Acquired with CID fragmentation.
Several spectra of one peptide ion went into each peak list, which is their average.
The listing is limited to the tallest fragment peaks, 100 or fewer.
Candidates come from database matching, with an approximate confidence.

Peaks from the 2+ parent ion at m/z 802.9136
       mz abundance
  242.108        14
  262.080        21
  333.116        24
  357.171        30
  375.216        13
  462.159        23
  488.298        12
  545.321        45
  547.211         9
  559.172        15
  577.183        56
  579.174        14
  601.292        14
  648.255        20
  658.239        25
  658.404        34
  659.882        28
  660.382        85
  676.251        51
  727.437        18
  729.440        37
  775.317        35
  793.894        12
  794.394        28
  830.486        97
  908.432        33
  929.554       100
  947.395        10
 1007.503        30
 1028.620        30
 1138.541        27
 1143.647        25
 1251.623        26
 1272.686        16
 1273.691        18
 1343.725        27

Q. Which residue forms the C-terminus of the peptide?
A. It is lysine (K).

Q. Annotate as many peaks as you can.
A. 262.080 [b_2], 333.116 [b_3], 375.216 [y_3], 462.159 [b_4], 488.298 [y_4], 545.321 [y_5], 559.172 [b_5-H2O], 577.183 [b_5], 648.255 [a_6], 658.239 [b_6-H2O], 658.404 [y_6], 676.251 [b_6], 729.440 [y_7], 775.317 [b_7], 793.894 [precursor-H2O^2], 794.394 [precursor-NH3^2], 830.486 [y_8], 929.554 [y_9], 947.395 [b_9], 1028.620 [y_10], 1143.647 [y_11], 1272.686 [y_12], 1273.691 [y_12 isotope], 1343.725 [y_13]

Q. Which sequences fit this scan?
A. TC(+57.02)AEDVVTALGLDLK (prob. 0.99)

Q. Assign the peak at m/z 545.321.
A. The peak at m/z 545.321 is assigned to y_5, which represents the last 5 residues (GLDLK), charge 1+.

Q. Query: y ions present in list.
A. y3, y4, y5, y6, y7, y8, y9, y10, y11, y12 and y13.

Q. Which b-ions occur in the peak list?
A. b2, b3, b4, b5, b6, b7 and b9.